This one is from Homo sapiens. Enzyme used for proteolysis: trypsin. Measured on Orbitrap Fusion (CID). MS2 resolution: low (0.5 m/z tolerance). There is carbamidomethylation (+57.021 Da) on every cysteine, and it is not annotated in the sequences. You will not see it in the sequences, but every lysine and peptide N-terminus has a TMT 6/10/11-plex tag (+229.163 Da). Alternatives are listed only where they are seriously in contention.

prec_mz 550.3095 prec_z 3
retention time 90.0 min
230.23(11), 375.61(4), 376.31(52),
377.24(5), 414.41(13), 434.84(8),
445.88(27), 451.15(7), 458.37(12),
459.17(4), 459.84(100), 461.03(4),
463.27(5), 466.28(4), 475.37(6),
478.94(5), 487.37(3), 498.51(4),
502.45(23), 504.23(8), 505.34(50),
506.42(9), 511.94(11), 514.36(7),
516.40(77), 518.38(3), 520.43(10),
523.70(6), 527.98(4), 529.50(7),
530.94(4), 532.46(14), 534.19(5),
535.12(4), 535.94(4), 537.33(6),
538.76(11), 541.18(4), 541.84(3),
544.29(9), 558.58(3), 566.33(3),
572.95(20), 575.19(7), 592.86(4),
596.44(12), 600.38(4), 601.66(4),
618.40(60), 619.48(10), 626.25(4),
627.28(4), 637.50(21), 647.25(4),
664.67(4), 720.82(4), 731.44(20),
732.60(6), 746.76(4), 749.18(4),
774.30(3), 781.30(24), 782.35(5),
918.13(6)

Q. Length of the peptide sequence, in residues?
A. Residues: 9.

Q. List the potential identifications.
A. IDYCHLIEK
How sure: secure

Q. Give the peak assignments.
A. y1 376.31; y2 505.34; y3 618.40; y4 731.44; y5++ 434.84; y7++ 596.44; b2 458.37; b4 781.30; b5++ 459.84; b6++ 516.40; b7++ 572.95; b8++ 637.50; y3-H2O 600.38; precursor-H2O+++ 544.29; y1 isotope 377.24; y2 isotope 506.42; y3 isotope 619.48; y4 isotope 732.60; b4 isotope 782.35